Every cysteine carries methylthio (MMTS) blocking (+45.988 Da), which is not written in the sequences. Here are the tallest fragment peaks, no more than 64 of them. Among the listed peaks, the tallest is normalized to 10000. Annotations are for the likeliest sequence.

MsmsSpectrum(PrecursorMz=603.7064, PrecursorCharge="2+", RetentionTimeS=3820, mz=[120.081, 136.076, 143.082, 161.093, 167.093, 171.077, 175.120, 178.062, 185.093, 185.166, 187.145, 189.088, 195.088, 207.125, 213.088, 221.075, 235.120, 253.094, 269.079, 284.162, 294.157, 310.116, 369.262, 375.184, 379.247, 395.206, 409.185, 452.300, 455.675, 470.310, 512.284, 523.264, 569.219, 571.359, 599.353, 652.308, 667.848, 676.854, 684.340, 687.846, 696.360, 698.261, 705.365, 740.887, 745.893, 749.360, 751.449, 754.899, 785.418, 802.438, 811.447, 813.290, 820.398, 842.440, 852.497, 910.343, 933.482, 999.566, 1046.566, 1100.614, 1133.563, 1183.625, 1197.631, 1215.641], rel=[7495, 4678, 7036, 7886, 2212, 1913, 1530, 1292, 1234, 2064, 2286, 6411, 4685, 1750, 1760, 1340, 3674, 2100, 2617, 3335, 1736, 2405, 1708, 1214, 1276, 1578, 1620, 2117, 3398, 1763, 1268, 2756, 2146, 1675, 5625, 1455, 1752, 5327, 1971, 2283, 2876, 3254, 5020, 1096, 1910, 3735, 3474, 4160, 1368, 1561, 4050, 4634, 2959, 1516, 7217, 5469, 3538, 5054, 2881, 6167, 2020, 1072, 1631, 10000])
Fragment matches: y(1) at 175.120, y(5) at 569.219, y(6) at 698.261, y(7) at 813.290, y(8) at 910.343, y(8)^2 at 455.675, a(2) at 269.079, immonium F at 120.081
Sequences that fit: {"FCPDESSACR": "near certain"}
Modifications: only the fixed ones; Formula: C46H71N13O17S4; Calculated mass: 1205.3974 Da; Mass error: +0.7 ppm; Bond coverage: 5 of 9; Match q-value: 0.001; Precursor neutral mass: 1205.398 Da; Residues the ladder does not order: F1-C2, S6-C9

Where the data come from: Sample origin: Arabidopsis thaliana. The sample: strain: Col-0; material: seedlings, 7-day-old; extract: streptavidin pull-down of biotinylated proteins, on-bead trypsin digest. Peptides were produced with trypsin as the protease. Instrument: Orbitrap Exploris 480 (fragmentation by HCD).